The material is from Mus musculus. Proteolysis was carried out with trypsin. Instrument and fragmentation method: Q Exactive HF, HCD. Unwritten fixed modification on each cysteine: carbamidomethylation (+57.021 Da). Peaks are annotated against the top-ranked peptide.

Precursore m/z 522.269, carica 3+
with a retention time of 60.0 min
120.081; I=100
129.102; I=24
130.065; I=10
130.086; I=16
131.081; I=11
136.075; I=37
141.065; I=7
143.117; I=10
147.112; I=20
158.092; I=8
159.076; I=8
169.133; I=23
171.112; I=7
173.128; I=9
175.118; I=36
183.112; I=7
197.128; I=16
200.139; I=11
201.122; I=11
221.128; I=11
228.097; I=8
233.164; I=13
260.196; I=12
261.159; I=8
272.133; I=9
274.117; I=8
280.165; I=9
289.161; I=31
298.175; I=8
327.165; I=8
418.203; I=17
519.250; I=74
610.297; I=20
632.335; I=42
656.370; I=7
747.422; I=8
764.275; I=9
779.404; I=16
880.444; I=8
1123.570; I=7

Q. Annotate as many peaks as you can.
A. 175.12 -> y1, 289.16 -> y2, 418.20 -> y3, 519.25 -> y4, 632.34 -> y5, 779.40 -> y6, 880.44 -> y7, 1123.57 -> y10, 159.08 -> b2, 158.09 -> y1-NH3, 272.13 -> y2-NH3, 141.07 -> b2-H2O, 228.10 -> b3-H2O, 131.08 -> a2, 169.13 -> internal-PV-CO, 173.13 -> internal-VT-CO, 183.11 -> internal-VT-H2O, 197.13 -> internal-PV, 201.12 -> internal-VT, 233.16 -> internal-FI-CO, 261.16 -> internal-FI, 280.17 -> internal-PVT-H2O, 298.18 -> internal-PVT, 120.08 -> immonium F

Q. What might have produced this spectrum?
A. ASSPVTAATFITENR
Probability: 99%